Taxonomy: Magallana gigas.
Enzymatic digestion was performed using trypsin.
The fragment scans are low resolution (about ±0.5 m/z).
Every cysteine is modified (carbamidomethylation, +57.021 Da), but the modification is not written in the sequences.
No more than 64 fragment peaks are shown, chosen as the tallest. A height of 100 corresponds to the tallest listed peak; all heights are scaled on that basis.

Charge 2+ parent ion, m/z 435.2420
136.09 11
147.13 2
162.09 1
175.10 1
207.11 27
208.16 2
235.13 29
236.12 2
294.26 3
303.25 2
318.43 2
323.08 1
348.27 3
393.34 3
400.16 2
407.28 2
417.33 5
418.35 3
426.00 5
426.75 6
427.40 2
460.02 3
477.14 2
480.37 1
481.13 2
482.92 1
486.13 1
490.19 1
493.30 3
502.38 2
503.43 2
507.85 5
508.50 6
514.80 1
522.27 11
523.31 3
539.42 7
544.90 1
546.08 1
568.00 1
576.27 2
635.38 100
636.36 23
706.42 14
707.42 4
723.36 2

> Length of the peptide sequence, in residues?
Residue count: 7.

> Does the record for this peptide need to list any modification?
No, there is none to report.

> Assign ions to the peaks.
294.26 y2 +FK
393.34 y3 +V
522.27 y4 +E
635.38 y5 +L
706.42 y6 +A
235.13 b2 +YA
348.27 b3 +L
207.11 a2
523.31 y4 isotope
636.36 y5 isotope
707.42 y6 isotope

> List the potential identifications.
1. YALEVFK | 99%

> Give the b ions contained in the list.
b2 and b3.